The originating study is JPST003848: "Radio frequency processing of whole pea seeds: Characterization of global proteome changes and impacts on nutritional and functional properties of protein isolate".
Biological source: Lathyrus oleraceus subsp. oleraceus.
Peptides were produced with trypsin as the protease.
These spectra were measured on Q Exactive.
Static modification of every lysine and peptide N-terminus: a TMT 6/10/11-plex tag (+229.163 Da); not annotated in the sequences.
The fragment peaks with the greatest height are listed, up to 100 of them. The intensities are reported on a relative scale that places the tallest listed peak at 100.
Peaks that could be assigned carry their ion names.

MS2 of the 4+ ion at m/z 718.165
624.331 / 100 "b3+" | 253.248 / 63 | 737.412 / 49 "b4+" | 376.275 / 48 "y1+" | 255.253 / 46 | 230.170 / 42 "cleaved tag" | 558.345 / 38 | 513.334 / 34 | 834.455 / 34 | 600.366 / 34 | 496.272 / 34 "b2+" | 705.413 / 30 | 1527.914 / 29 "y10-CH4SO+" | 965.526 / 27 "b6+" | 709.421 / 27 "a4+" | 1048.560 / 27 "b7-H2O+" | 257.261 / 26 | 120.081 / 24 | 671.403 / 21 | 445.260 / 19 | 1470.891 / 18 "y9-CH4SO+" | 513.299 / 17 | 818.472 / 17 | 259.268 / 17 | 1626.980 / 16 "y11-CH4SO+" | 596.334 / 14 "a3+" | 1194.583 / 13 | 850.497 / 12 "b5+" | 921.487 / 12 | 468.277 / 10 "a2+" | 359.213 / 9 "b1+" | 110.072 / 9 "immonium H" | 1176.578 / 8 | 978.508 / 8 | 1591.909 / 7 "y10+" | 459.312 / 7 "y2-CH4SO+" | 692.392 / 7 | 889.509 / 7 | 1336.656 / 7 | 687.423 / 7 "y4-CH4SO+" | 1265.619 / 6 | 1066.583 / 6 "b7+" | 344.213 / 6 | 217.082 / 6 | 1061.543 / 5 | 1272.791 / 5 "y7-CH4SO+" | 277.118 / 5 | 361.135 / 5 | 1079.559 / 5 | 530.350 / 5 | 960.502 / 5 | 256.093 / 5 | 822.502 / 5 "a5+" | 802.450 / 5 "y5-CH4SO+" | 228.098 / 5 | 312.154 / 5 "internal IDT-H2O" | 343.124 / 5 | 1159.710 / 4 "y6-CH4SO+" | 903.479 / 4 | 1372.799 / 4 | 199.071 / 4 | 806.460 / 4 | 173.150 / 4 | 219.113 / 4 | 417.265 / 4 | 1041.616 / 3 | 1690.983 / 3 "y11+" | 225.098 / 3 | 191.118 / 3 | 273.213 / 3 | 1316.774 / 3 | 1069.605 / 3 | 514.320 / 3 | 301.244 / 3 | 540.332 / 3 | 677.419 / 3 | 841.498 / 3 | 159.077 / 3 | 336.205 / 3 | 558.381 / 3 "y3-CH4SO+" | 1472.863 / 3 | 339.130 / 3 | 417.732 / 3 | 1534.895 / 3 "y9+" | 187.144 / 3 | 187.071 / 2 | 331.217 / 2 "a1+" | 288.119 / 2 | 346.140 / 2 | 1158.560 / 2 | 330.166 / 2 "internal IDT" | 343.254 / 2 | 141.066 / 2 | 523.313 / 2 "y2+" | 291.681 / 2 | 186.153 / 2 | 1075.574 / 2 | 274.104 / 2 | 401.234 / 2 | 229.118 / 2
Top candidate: EHQIIDTLVGPTLKDEVM(+15.99)K
Probability: 99%
Lower-ranked matches: none
Modifications: oxidation on M18
Formula: C119[13C]12H220N27[15N]3O38S
Theoretical neutral mass: 2868.6239 Da
Share of listed intensity explained: 45%
Bonds covered: 12 of 18
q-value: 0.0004
Precursor neutral mass: 2868.631 Da
Residues whose order the peaks leave open: P11-V17